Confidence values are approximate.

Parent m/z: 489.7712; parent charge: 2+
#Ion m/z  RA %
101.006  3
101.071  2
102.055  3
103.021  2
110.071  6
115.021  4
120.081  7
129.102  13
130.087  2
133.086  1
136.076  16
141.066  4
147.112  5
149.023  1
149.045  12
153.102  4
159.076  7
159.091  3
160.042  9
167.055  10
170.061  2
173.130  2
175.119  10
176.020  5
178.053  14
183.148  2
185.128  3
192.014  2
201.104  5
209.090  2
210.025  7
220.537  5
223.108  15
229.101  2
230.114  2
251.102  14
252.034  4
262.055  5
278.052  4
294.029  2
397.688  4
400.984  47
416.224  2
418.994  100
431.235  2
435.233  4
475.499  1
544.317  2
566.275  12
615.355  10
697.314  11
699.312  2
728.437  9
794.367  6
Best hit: SYIALQQR (0.99)
Modifications: none
Molecular formula: C43H71N13O13
Mass error: -1.6 ppm
Bond coverage: 5 of 7
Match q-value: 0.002
Fragment assignments: {"y1 +R": 175.119, "y3 +QQ": 431.235, "y4 +L": 544.317, "y5 +A": 615.355, "y6 +I": 728.437, "b2 +SY": 251.102, "a2": 223.108, "imm Q": 101.071, "imm Y": 136.076}

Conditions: Proteins were cut into peptides with trypsin. Acquisition instrument: Orbitrap Fusion. Fragments with a clear isotope pattern were recalculated as singly charged ions.